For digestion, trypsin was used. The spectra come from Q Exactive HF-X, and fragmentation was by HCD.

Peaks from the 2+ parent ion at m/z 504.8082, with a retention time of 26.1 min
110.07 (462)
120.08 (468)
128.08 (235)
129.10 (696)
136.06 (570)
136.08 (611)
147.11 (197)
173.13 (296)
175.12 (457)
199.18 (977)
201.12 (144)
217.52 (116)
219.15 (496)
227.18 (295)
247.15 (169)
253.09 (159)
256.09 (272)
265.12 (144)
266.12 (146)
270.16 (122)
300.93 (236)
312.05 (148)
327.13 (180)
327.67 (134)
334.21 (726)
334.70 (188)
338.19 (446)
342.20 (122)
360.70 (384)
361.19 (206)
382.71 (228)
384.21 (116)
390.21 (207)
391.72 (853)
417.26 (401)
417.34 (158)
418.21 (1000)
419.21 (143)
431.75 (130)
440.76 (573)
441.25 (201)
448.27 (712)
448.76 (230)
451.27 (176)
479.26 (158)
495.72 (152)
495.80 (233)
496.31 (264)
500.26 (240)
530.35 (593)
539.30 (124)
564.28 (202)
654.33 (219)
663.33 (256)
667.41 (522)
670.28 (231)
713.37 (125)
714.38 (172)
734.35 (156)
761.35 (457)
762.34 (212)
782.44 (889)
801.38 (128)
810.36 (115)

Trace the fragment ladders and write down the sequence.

At charge 2+, a precursor m/z of 504.8082 gives a neutral mass of 1007.602 Da.

Reading the y ions from the C-terminus, with water plus a proton (19.018) as the start:
y1 147.11: +128.09 = K
y3 417.26: +270.15 = a gap that could be N + R
y4 530.35: +113.09 = L/I
y5 667.41: +137.06 = H
y6 782.44: +115.03 = D
Remainder from the last y ion to MH+: 226.17 = possibly L/I + L/I

b ladder (N-terminus first), start = proton (1.007):
b2 227.18: +226.17 = possibly L/I + L/I
b3 342.20: +115.02 = D
b4 479.26: +137.06 = H

Putting the steps together: <gap 226.17>DHL<gap 270.15>K. This is not a full sequence. L is written for L/I.

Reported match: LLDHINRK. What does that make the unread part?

Gap 226.17 -> LL (226.168)
Gap 270.15 -> NR (270.144)
Peptide mass: 1007.588 Da (calculated).

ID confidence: almost certain, 99%
Peak annotations: 199.18 [a2]; 782.44 [y6]; 391.72 [y6^2+]; 334.21 [y5^2+]; 448.27 [y7^2+]; 129.10 [y1-H2O]; 530.35 [y4]; 667.41 [y5]; 110.07 [H immonium]; 417.26 [y3]; 227.18 [b2]; 495.80 [precursor-H2O^2+]; 382.71 [y6-H2O^2+]; 147.11 [y1]; 479.26 [b4]; 431.75 [b7^2+]; 342.20 [b3]